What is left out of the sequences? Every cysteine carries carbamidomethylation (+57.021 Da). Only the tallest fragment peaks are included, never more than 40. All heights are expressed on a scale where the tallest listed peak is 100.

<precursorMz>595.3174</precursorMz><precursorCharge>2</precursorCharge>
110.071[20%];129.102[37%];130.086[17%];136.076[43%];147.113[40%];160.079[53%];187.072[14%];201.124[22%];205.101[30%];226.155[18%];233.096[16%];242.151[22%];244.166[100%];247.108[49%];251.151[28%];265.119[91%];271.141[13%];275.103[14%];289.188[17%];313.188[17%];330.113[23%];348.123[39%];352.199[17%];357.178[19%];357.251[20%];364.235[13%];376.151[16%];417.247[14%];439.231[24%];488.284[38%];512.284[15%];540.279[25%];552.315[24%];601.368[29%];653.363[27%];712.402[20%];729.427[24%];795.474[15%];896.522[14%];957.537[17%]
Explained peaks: 147.11 [y1], 348.12 [b3], 488.28 [y5], 129.10 [y1-H2O], 205.10 [a2], 601.37 [y6], 729.43 [y7], 330.11 [b3-H2O], 201.12 [y2-NH3], 712.40 [y7-NH3], 357.18 [int DIQ], 957.54 [y9], 130.09 [y1-NH3], 289.19 [y3], 313.19 [int QIA], 233.10 [b2], 417.25 [y4], 271.14 [int AQA]
Sequence: MTDIQIAQAAK
Estimated confidence: firm, 99%
Also possible: n/a
Formula: C50H88N14O17S | Monoisotopic mass: 1188.6173 Da | Intensity explained: 40% | Cleavages seen: 8 of 10 | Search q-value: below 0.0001 | Protein: Formate--tetrahydrofolate ligase (fhs, Q8RHF4) | Order not fixed by the main ion series: M1-T2

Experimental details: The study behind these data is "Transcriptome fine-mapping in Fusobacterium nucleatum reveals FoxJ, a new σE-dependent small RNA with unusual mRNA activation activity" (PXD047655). The sample is from Fusobacterium nucleatum subsp. nucleatum ATCC 23726. Protease used: trypsin. Instrument used: Orbitrap Fusion. Fragmentation used: HCD.